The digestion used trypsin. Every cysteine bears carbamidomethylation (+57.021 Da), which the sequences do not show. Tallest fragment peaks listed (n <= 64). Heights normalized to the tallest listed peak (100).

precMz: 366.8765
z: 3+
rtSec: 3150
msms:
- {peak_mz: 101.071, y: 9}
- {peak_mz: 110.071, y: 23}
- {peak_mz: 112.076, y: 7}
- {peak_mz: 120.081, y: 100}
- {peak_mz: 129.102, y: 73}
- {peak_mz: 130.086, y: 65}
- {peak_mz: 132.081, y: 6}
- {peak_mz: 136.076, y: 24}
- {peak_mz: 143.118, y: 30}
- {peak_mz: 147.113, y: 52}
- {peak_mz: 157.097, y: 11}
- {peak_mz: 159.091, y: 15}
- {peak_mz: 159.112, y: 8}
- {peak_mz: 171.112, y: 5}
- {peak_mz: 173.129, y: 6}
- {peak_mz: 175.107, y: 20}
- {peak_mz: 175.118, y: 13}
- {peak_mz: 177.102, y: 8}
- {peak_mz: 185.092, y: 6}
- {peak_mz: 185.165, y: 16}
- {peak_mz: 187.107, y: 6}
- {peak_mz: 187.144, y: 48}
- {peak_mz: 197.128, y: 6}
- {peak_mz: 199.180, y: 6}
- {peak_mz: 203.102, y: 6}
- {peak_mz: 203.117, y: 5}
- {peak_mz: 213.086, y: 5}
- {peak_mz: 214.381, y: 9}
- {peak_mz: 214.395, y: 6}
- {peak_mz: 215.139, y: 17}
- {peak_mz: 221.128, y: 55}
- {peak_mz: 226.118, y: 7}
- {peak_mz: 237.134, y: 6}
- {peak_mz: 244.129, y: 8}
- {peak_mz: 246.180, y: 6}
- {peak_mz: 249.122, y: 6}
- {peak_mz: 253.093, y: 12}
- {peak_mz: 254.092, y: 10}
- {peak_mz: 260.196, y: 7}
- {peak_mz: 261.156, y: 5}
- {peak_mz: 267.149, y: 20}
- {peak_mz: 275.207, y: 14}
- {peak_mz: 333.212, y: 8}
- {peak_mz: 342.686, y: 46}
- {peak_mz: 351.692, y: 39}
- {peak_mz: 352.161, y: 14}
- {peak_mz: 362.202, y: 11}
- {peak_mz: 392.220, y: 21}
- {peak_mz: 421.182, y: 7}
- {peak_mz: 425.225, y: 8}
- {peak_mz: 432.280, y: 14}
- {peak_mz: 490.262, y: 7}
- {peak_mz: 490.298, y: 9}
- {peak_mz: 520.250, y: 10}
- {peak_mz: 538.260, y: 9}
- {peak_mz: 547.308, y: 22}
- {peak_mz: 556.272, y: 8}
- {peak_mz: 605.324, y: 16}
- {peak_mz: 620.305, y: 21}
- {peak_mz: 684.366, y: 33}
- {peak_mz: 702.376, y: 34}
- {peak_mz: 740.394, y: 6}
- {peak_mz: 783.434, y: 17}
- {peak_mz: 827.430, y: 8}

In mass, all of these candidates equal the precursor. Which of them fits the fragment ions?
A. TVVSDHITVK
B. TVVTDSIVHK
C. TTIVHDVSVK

C, which is TTIVHDVSVK. Matched fragment ions of the b and y series: 2 for A, 1 for B and 10 for C.

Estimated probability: 99%
Annotation:
| m/z | ion |
|---|---|
| 129.102 | y1-H2O |
| 130.086 | y1-NH3 |
| 147.113 | y1 |
| 342.686 | y6²⁺ |
| 684.366 | y6 |
| 110.071 | imm. H |
| 547.308 | y5 |
| 392.220 | y7²⁺ |
| 175.107 | a2 |
| 783.434 | y7 |
| 352.161 | int VHD |
| 432.280 | y4 |
| 333.212 | y3 |
| 203.102 | b2 |
| 246.180 | y2 |
| 185.092 | b2-H2O |